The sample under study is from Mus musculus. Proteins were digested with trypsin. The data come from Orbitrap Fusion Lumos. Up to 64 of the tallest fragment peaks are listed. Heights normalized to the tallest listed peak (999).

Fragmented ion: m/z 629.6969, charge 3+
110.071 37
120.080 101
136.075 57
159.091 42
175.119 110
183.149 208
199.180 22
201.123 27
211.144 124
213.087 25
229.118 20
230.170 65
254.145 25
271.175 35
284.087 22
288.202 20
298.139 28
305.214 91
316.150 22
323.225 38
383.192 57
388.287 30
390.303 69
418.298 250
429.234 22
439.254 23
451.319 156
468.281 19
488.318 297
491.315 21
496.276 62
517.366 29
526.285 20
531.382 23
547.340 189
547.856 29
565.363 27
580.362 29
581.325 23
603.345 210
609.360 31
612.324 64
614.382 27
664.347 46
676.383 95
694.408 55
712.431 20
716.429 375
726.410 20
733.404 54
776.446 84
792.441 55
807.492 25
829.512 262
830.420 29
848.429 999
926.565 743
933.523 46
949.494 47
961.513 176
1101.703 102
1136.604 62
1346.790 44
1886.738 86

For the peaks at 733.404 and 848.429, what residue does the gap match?
Gap: 115.025 | Match: aspartate (D) | Residue mass: 115.027

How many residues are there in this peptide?
The peptide is 14 residues long.

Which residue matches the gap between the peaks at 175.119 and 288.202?
The two peaks differ by 113.083; this matches leucine or isoleucine (L/I), residue mass 113.084.

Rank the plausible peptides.
(tmtpro)-IEEGDLPLIDSLIR
Posterior probability: 0.99

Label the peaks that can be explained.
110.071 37 unknown
120.080 101 unknown
136.075 57 unknown
159.091 42 unknown
175.119 110 y1+
183.149 208 int(LP-CO)
199.180 22 unknown
201.123 27 int(SL)
211.144 124 int(LP)
213.087 25 unknown
229.118 20 int(DL)
230.170 65 unknown
254.145 25 unknown
271.175 35 y2-NH3+
284.087 22 unknown
288.202 20 y2+
298.139 28 int(IDS-H2O)
305.214 91 whole tag
316.150 22 int(IDS)
323.225 38 unknown
383.192 57 int(GDLP)
388.287 30 unknown
390.303 69 a1+
418.298 250 b1+
429.234 22 int(LIDS)
439.254 23 int(DLPL)
451.319 156 unknown
468.281 19 unknown
488.318 297 y4+
491.315 21 unknown
496.276 62 unknown
517.366 29 unknown
526.285 20 int(PLIDS)
531.382 23 unknown
547.340 189 b2+
547.856 29 unknown
565.363 27 unknown
580.362 29 unknown
581.325 23 unknown
603.345 210 y5+
609.360 31 unknown
612.324 64 unknown
614.382 27 unknown
664.347 46 unknown
676.383 95 b3+
694.408 55 unknown
712.431 20 unknown
716.429 375 y6+
726.410 20 unknown
733.404 54 b4+
776.446 84 unknown
792.441 55 unknown
807.492 25 unknown
829.512 262 y7+
830.420 29 b5-H2O+
848.429 999 b5+
926.565 743 y8+
933.523 46 a6+
949.494 47 unknown
961.513 176 b6+
1101.703 102 unknown
1136.604 62 unknown
1346.790 44 unknown
1886.738 86 unknown

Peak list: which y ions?
y1, y2, y4, y5, y6, y7 and y8.

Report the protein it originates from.
Protein SAAL1 (Saal1, Q9D2C2), residues 345 to 358.

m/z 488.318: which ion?
The peak at m/z 488.318 is the ion y4+, which here means the last 4 residues (SLIR), charge 1+.